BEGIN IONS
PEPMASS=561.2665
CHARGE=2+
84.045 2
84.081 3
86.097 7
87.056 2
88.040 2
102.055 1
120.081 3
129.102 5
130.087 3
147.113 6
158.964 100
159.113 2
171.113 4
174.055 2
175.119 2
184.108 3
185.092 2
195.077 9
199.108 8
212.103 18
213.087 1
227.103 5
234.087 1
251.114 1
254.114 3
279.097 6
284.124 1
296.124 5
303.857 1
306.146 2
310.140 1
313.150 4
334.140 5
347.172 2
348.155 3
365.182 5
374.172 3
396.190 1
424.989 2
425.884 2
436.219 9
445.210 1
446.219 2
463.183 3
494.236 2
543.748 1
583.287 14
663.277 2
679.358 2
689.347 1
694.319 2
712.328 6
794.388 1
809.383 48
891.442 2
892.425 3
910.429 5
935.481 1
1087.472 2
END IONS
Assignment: NPTPEFAW[+31.9898]K, 90%
PTMs: dioxidation on W8; Precursor error: -0.4 ppm; Intensity explained: 54%; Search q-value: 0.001; Source protein: Protoheme IX farnesyltransferase (ctaB-1, A0A060HMV6); Taxon: Nitrososphaera viennensis; Order taken from the database: N1-P2
Ions assigned:
84.045 → imm E-18
84.081 → imm K-17
87.056 → a1
102.055 → imm E
120.081 → imm F
129.102 → y1-18
130.087 → y1-17
147.113 → y1
171.113 → internal PT-28
184.108 → a2
195.077 → b2-17
199.108 → internal PT
212.103 → b2
227.103 → internal PE
296.124 → b3-17
313.150 → b3
347.172 → y2-18
348.155 → y2-17
365.182 → y2
374.172 → internal PEF
396.190 → y6-18^2+
436.219 → y3
445.210 → internal PEFA
583.287 → y4
663.277 → internal PEFAW[+31.9898]
694.319 → y5-18
712.328 → y5
809.383 → y6
892.425 → y7-18
910.429 → y7

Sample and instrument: The sample under study is from Nitrososphaera viennensis EN76. Sample conditions: strain: EN76; material: membrane fraction; medium: freshwater medium with ammonium chloride and pyruvate; setting: continuous bioreactor culture; extract: n-dodecyl-beta-D-maltoside solubilised membrane proteins, gel bands. Peptides were generated by digestion with trypsin. The mass spectrometer was Q Exactive HF. Processing: isotope clusters collapsed and converted to charge 1; other peaks left as measured.